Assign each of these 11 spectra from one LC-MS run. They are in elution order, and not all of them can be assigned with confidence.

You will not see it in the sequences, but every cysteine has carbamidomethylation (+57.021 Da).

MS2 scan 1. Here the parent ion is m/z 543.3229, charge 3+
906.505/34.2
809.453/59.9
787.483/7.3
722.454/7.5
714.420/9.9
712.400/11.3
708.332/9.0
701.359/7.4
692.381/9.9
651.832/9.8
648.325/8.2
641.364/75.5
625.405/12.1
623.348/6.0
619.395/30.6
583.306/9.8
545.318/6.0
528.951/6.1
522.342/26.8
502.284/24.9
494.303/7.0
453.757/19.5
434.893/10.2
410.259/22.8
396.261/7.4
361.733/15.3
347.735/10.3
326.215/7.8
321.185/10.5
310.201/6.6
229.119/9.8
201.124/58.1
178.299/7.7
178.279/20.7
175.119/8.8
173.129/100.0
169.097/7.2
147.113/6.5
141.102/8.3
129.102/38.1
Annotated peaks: 147.11 is y1; 641.36 is y6; 321.19 is y6^2+; 712.40 is y7; 809.45 is y8; 906.51 is y9; 453.76 is y9^2+; 502.28 is y10^2+; 714.42 is y14^2+; 201.12 is b2; 625.41 is b6; 722.45 is b7; 361.73 is b7^2+; 410.26 is b8^2+; 494.30 is b10^2+; 129.10 is y1-H2O; 623.35 is y6-H2O; 173.13 is a2; 141.10 is int. PA-CO; 169.10 is int. PA
Call: SIKKPAPPPAPPQATK
Match confidence: 0.90
Other candidates: none close
Modifications: none
Precursor error: +0.7 ppm
Share of listed intensity explained: 71%
Neutral mass: 1626.947 Da

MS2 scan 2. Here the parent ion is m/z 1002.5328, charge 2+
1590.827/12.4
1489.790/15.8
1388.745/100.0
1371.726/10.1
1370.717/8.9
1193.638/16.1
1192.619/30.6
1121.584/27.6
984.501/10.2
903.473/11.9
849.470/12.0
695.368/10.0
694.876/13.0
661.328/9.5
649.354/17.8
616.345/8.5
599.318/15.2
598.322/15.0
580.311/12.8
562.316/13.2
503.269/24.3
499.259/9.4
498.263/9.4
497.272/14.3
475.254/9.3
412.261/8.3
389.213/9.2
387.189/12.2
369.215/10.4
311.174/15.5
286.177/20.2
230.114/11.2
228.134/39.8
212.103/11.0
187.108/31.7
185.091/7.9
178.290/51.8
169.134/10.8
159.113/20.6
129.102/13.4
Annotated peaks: 562.32 is y6; 649.35 is y7; 849.47 is y9; 1121.58 is y12; 1192.62 is y13; 1388.75 is y15; 694.88 is y15^2+; 1489.79 is y16; 1590.83 is y17; 187.11 is b2; 286.18 is b3; 129.10 is y1-H2O; 1370.72 is y15-H2O; 1371.73 is y15-NH3; 497.27 is b5-H2O; 498.26 is b5-NH3; 598.32 is b6-H2O; 695.37 is b7-H2O; 159.11 is a2; 212.10 is int. QT-H2O; 228.13 is int. VQ; 230.11 is int. QT; 369.22 is int. TPVA
Call: SVVQTTPVAGSQSLSSGTVAK
Match confidence: 0.99
Other candidates: none close
Modifications: none
Precursor error: -1.2 ppm
Share of listed intensity explained: 66%
Neutral mass: 2003.051 Da

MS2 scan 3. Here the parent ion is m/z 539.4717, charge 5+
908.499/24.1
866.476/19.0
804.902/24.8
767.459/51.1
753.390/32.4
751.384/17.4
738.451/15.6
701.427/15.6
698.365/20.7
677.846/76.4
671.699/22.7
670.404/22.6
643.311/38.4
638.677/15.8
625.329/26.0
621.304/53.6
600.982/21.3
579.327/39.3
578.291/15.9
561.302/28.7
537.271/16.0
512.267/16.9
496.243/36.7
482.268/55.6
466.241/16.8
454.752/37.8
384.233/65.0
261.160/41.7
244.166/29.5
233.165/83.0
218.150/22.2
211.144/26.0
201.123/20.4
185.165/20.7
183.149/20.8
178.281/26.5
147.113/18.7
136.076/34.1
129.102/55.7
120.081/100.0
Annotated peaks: 147.11 is y1; 218.15 is y2; 496.24 is y4; 643.31 is y5; 804.90 is b14^2+; 129.10 is y1-H2O; 201.12 is y2-NH3; 120.08 is imm(F); 136.08 is imm(Y)
Call: INGKDSIEKEHVEEISELFYDAK
Match confidence: 0.60
Other candidates: none close
Neutral mass: 2692.322 Da

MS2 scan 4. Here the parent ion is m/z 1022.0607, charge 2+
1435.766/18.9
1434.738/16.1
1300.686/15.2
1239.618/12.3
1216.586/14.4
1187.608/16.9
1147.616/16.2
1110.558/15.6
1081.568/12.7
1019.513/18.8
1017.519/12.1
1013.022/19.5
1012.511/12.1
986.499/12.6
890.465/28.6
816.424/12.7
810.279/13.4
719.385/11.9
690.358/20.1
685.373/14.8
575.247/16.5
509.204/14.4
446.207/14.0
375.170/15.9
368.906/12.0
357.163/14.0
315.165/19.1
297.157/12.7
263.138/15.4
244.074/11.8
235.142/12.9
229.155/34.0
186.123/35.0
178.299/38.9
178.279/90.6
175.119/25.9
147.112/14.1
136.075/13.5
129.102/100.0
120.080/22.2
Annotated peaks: 229.16 is y2; 375.17 is b3; 446.21 is b4; 575.25 is b5; 816.42 is b7; 1017.52 is b10; 1187.61 is b12; 1300.69 is b13; 244.07 is b2-H2O; 357.16 is b3-H2O; 685.37 is b14-H2O^2+; 297.16 is int. EGK-H2O; 315.17 is int. EGK
Call: CTLAEKLGGSAVISLEGKPL
Match confidence: 0.90
Other candidates: none close
Modifications: only the fixed ones
Precursor error: -0.7 ppm
Share of listed intensity explained: 25%
Neutral mass: 2042.107 Da

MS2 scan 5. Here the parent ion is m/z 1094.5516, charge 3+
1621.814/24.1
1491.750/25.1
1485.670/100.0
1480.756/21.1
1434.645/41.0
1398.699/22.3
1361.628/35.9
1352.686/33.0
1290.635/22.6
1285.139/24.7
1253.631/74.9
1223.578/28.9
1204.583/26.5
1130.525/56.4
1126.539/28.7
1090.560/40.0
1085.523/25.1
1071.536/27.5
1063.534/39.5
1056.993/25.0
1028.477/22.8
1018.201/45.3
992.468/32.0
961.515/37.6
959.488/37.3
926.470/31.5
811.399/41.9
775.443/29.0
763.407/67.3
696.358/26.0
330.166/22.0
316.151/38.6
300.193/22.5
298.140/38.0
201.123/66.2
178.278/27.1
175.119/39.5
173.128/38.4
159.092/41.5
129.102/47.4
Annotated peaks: 175.12 is y1; 775.44 is y7; 961.52 is y8; 1090.56 is y9; 1253.63 is y10; 1352.69 is y11; 1480.76 is y13; 1285.14 is y24^2+; 1398.70 is y26^2+; 1491.75 is y27^2+; 201.12 is b2; 300.19 is b3; 811.40 is b7-NH3; 173.13 is a2; 159.09 is imm(W)
Call: SLVWNLDDSKLVSAGTDGAVYEWNLSTGKR
Match confidence: 0.90
Other candidates: none close
Modifications: none
Precursor error: -1.1 ppm
Share of listed intensity explained: 38%
Neutral mass: 3280.633 Da

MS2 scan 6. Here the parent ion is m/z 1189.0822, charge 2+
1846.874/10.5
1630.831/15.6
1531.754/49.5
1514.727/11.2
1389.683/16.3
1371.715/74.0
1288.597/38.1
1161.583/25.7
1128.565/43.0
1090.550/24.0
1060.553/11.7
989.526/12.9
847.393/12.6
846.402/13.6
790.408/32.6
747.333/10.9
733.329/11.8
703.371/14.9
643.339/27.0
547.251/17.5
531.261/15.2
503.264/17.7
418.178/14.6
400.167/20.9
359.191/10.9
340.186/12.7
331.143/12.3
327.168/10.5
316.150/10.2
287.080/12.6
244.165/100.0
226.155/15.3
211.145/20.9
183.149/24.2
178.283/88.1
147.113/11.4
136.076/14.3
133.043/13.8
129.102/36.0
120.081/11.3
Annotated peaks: 147.11 is y1; 244.17 is y2; 359.19 is y3; 643.34 is y6; 790.41 is y7; 1090.55 is y10; 1161.58 is y11; 1371.72 is y13; 1531.75 is y14; 1630.83 is y15; 331.14 is b3; 418.18 is b4; 531.26 is b5; 747.33 is b7; 846.40 is b8; 129.10 is y1-H2O; 226.16 is y2-H2O; 1514.73 is y14-NH3; 400.17 is b4-H2O; 503.26 is a5; 183.15 is int. PL-CO; 211.15 is int. PL; 316.15 is int. SEV; 120.08 is imm(F); 133.04 is imm(C(cam))
Call: IGCSLSEVCPLANSVFGNLDPK
Match confidence: 0.99
Other candidates: none close
Modifications: only the fixed ones
Precursor error: +1.9 ppm
Share of listed intensity explained: 65%
Neutral mass: 2376.150 Da

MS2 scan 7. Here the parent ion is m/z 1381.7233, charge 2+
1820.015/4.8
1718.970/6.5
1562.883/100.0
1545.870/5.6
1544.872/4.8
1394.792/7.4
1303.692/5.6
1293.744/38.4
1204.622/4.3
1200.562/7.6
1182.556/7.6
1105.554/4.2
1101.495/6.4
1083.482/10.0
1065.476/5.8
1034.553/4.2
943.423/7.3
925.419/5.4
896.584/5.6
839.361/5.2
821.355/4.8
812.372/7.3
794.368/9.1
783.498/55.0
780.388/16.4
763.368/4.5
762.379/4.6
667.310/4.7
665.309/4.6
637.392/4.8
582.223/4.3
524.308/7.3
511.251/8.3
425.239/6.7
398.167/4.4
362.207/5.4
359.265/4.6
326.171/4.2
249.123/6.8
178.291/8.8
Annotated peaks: 359.27 is y3; 783.50 is y7; 896.58 is y8; 1293.74 is y12; 1394.79 is y13; 1562.88 is y15; 1718.97 is y17; 1820.02 is y18; 249.12 is b2; 362.21 is b3; 665.31 is b6; 943.42 is b8; 1101.50 is b10; 1200.56 is b11; 1544.87 is y15-H2O; 794.37 is b7-H2O; 925.42 is b8-H2O; 1083.48 is b10-H2O; 1182.56 is b11-H2O; 326.17 is int. PVE; 398.17 is int. PGNE; 425.24 is int. PVEV; 511.25 is int. PGNEI; 524.31 is int. PVEVV; 637.39 is int. PVEVVL; 1545.87 is y15-H2O M+1
Call: TFITSDFMTGVPATPGNEIPVEVVLK
Match confidence: 0.99
Other candidates: none close
Modifications: none
Precursor error: +2.6 ppm
Share of listed intensity explained: 80%
Neutral mass: 2761.432 Da

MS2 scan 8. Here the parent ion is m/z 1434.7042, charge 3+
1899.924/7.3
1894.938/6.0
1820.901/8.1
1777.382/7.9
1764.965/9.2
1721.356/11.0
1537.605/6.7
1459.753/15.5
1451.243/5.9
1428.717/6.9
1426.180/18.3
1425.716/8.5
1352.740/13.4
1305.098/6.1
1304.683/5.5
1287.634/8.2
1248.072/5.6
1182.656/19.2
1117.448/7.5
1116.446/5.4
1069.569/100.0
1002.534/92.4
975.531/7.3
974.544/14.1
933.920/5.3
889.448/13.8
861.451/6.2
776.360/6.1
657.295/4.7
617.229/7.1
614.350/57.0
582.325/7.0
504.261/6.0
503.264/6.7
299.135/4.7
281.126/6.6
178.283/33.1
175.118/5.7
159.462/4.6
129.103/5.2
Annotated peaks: 614.35 is y5; 1069.57 is y10; 1182.66 is y11; 1352.74 is y13; 1820.90 is y34^2+; 776.36 is b6; 889.45 is b7; 1002.53 is b8; 1287.63 is b11; 129.10 is y1-H2O; 861.45 is a7; 974.54 is a8; 1428.72 is prec-H2O^3+; 281.13 is int. PNS-H2O; 299.14 is int. PNS; 582.33 is int. PNSLAV
Call: DRYNLNLLPGMSEDGVEYDDLEPNSLAVIPGMGIPEQLK
Match confidence: 0.60
Other candidates: none close
Neutral mass: 4301.091 Da

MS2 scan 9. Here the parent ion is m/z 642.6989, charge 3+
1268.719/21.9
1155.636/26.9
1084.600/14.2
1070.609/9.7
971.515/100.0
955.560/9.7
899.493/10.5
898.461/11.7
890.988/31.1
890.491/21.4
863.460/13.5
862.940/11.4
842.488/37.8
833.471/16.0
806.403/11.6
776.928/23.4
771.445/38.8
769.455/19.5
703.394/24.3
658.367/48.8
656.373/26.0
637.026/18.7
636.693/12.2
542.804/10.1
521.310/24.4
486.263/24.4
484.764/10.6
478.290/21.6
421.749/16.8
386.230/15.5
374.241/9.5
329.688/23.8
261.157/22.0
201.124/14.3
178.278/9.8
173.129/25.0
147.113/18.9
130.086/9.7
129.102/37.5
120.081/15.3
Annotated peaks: 147.11 is y1; 261.16 is y2; 374.24 is y3; 521.31 is y4; 658.37 is y5; 329.69 is y5^2+; 771.45 is y6; 386.23 is y6^2+; 842.49 is y7; 421.75 is y7^2+; 478.29 is y8^2+; 1070.61 is y9; 201.12 is b2; 656.37 is b6; 769.46 is b7; 971.52 is b9; 486.26 is b9^2+; 1084.60 is b10; 542.80 is b10^2+; 1155.64 is b11; 1268.72 is b12; 703.39 is b13^2+; 776.93 is b14^2+; 833.47 is b15^2+; 890.49 is b16^2+; 129.10 is y1-H2O; 130.09 is y1-NH3; 173.13 is a2; 636.69 is prec-H2O^3+; 637.03 is prec-NH3^3+; 120.08 is imm(F); 890.99 is b16^2+ M+1
Call: SILRDALSDLALHFLNK
Match confidence: 0.99
Other candidates: none close
Modifications: none
Precursor error: +0.7 ppm
Share of listed intensity explained: 90%
Neutral mass: 1925.075 Da

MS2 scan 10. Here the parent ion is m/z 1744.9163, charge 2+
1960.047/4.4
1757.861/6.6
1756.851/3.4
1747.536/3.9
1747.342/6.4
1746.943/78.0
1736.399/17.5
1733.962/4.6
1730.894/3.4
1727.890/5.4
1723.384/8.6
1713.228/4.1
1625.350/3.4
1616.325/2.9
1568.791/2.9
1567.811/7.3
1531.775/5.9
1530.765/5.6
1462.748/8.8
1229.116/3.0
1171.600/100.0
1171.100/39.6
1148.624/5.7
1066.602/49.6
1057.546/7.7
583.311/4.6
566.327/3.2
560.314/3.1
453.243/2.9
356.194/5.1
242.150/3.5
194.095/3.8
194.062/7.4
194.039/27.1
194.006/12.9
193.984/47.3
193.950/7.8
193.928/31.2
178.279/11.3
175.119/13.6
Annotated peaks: 175.12 is y1; 560.31 is y5; 1066.60 is y9; 1530.77 is y12; 1756.85 is y14; 1171.10 is y19^2+; 242.15 is b2; 356.19 is b3; 453.24 is b4; 566.33 is b5; 1148.62 is b11; 1736.40 is prec-NH3^2+; 583.31 is int. PGTVID; 1171.60 is y19^2+ M+1; 1531.78 is y12 M+1; 1757.86 is y14 M+1
Call: LQNPLPGTVIDVEVTRPEWYDFFIVSQAVR
Match confidence: 0.90
Other candidates: none close
Modifications: none
Precursor error: +1.2 ppm
Share of listed intensity explained: 47%
Neutral mass: 3487.818 Da

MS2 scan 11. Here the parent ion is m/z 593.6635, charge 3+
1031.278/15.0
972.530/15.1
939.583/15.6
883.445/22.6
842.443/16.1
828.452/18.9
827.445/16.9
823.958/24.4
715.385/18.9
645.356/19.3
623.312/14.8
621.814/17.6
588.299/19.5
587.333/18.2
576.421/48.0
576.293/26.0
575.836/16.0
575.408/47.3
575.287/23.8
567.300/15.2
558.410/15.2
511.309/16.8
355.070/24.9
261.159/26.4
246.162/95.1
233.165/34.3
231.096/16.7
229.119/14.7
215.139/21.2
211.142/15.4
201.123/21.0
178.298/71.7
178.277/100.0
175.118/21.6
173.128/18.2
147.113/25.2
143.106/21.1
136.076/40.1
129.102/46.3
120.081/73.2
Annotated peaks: 147.11 is y1; 567.30 is y4; 827.45 is y6; 575.84 is y9^2+; 129.10 is y1-H2O; 231.10 is a2; 120.08 is imm(F)
Call: EESGLLPLIFLFLCK
Match confidence: 0.90
Other candidates: none close
Modifications: only the fixed ones
Precursor error: -0.1 ppm
Share of listed intensity explained: 18%
Neutral mass: 1777.969 Da

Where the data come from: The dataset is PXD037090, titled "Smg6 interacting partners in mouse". The sample material stems from Mus musculus. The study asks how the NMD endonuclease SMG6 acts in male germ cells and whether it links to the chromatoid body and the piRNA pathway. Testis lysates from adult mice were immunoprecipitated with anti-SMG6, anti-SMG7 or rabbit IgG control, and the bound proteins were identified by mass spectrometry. Peptides were produced with trypsin as the protease. MS/MS on LTQ Orbitrap Elite, fragmentation by HCD.